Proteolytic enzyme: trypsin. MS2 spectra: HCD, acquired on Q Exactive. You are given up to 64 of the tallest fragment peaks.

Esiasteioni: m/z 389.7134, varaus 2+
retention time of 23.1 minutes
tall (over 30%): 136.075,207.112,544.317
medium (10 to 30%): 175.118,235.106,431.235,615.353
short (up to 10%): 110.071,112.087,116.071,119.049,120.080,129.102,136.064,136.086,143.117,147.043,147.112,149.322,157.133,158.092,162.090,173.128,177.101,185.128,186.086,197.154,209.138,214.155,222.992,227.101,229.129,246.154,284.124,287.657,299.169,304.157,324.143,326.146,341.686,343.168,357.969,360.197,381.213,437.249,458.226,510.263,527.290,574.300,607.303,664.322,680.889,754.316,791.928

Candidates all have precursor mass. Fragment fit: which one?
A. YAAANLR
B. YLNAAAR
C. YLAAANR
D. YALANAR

Option D. For the b and y ions, the match counts are 4 for A, 3 for B, 4 for C and 7 for D.

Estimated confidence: very strong
Identified fragments: 112.087 -> Imm-R-NH3, 136.075 -> Imm-Y, 157.133 -> int(AL-CO), 158.092 -> y1-NH3, 175.118 -> y1, 185.128 -> int(AL), 186.086 -> int(AN), 207.112 -> a2, 229.129 -> y2-NH3, 235.106 -> b2, 246.154 -> y2, 299.169 -> int(LAN), 343.168 -> y3-NH3, 360.197 -> y3, 431.235 -> y4, 527.290 -> y5-NH3, 544.317 -> y5, 615.353 -> y6